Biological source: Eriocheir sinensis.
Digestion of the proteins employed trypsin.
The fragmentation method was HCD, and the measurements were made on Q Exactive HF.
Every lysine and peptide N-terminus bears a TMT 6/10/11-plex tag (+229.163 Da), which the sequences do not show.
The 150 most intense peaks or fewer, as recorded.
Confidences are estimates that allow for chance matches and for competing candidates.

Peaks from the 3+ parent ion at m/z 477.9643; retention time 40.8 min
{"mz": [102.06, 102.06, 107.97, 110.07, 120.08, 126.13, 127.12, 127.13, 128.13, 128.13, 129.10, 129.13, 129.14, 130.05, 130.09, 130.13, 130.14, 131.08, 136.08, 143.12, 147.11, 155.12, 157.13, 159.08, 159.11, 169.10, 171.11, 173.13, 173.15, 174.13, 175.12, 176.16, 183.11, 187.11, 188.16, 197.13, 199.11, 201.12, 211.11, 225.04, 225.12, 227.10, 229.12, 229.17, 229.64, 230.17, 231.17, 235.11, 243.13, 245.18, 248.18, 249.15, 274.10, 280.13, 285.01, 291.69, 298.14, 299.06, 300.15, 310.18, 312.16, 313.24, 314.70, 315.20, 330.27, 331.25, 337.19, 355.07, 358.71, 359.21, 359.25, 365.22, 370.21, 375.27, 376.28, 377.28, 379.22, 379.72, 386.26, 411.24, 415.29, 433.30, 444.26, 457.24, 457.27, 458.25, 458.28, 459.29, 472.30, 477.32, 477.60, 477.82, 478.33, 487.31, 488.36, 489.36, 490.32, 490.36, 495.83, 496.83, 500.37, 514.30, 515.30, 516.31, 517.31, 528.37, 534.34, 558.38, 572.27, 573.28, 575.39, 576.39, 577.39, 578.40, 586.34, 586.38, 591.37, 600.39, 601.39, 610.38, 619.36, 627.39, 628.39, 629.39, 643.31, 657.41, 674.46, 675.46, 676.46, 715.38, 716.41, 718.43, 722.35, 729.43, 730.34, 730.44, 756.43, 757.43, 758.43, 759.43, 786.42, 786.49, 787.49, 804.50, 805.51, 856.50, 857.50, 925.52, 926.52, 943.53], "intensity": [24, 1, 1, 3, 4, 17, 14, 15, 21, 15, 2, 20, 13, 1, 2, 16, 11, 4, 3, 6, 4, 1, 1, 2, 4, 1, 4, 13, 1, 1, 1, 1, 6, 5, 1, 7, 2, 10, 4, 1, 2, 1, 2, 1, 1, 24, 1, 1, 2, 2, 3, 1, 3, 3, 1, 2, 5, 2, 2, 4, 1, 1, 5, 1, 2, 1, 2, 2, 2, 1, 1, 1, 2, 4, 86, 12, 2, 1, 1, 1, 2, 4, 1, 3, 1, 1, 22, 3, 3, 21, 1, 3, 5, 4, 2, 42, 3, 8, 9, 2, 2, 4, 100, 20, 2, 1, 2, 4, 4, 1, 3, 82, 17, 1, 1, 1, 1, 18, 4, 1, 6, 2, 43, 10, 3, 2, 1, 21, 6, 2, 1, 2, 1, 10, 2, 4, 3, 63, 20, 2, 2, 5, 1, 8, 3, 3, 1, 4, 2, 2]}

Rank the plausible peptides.
1. VLDALDSIK	good

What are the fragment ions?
[(376.28, "y1+ +K"), (489.36, "y2+ +I"), (245.18, "y2++"), (576.39, "y3+ +S"), (804.50, "y5+ +LD"), (628.39, "b4+"), (856.50, "b6+ +LD"), (943.53, "b7+ +S"), (359.25, "y1-NH3+"), (558.38, "y3-H2O+"), (786.49, "y5-H2O+"), (610.38, "b4-H2O+"), (925.52, "b7-H2O+"), (600.39, "a4+"), (300.15, "LDA internal"), (230.17, "whole tag"), (126.13, "tag reporter"), (127.12, "tag reporter"), (127.13, "tag reporter"), (128.13, "tag reporter"), (128.13, "tag reporter"), (129.13, "tag reporter"), (129.14, "tag reporter"), (130.13, "tag reporter"), (130.14, "tag reporter"), (231.17, "whole tag isotope"), (377.28, "y1+ isotope"), (490.36, "y2+ isotope"), (577.39, "y3+ isotope"), (578.40, "y3+ 2nd isotope"), (601.39, "a4+ isotope"), (629.39, "b4+ isotope"), (787.49, "y5-H2O+ isotope"), (805.51, "y5+ isotope"), (857.50, "b6+ isotope"), (926.52, "b7-H2O+ isotope")]

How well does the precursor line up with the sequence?
With a calculated m/z of 477.9656, the error comes to -2.8 ppm.

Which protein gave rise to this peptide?
Carbonic anhydrase 2 (CA2, P00921, Bos taurus), residues 159 to 167.

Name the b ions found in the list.
b4, b6 and b7.

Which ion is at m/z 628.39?
m/z 628.39 corresponds to b4+, i.e. the first 4 residues (VLDA), charge 1+.